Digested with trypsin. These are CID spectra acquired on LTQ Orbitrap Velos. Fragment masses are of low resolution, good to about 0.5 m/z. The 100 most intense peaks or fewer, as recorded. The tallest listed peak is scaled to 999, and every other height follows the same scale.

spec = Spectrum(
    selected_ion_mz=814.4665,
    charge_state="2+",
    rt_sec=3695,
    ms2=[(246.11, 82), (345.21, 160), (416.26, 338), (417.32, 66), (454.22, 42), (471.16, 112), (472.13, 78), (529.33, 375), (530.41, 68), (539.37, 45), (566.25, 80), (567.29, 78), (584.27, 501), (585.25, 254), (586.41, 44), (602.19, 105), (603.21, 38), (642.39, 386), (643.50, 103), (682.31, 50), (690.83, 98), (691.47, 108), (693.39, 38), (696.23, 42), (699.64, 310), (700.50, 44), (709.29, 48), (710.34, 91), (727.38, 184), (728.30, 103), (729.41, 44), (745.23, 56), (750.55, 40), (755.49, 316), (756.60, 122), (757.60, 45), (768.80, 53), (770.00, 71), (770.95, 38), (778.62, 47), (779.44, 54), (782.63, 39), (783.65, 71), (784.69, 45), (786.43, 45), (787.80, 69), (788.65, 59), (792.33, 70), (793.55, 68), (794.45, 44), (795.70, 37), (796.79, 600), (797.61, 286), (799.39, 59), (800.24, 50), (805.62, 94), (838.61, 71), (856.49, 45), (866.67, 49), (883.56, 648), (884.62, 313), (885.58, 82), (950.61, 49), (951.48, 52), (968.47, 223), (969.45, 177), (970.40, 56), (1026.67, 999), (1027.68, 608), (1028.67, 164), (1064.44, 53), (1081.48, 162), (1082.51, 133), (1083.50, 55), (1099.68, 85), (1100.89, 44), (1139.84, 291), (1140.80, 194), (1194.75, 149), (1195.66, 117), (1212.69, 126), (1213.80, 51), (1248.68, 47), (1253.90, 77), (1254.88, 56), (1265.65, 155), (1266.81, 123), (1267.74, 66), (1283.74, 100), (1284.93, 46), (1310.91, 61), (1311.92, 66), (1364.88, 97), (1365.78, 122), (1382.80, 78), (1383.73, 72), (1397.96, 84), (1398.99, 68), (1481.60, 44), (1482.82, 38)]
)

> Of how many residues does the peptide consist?
It contains 15 residues.

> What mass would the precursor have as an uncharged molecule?
The calculation (m/z − 1.00728) × 2 returns 1626.918 Da.

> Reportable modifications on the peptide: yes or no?
Yes, the peptide has methylation on E7.

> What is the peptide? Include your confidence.
ETSGNLE[Methyl]QLLLAVVK
Conf.: 90%

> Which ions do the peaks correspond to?
y2: 246.11
y3: 345.21
y4: 416.26
y4 M+1: 417.32
b5-H2O: 471.16
y5: 529.33
y5 M+1: 530.41
b6-H2O: 584.27
b6: 602.19
b6 M+1: 603.21
y6: 642.39
y6 M+1: 643.50
y13²⁺: 699.64
b7-H2O: 727.38
b7: 745.23
y7: 755.49
y7 M+1: 756.60
parent-H2O²⁺: 805.62
y8: 883.56
y8 M+1: 884.62
b9-H2O: 968.47
y9: 1026.67
y9 M+1: 1027.68
b10-H2O: 1081.48
b10: 1099.68
y10: 1139.84
y10 M+1: 1140.80
b11: 1212.69
b11 M+1: 1213.80
b12-H2O: 1265.65
b12-H2O M+1: 1266.81
b12: 1283.74
b12 M+1: 1284.93
y12: 1310.91
b13-NH3: 1365.78
b13: 1382.80
b13 M+1: 1383.73
y13: 1397.96
y13 M+1: 1398.99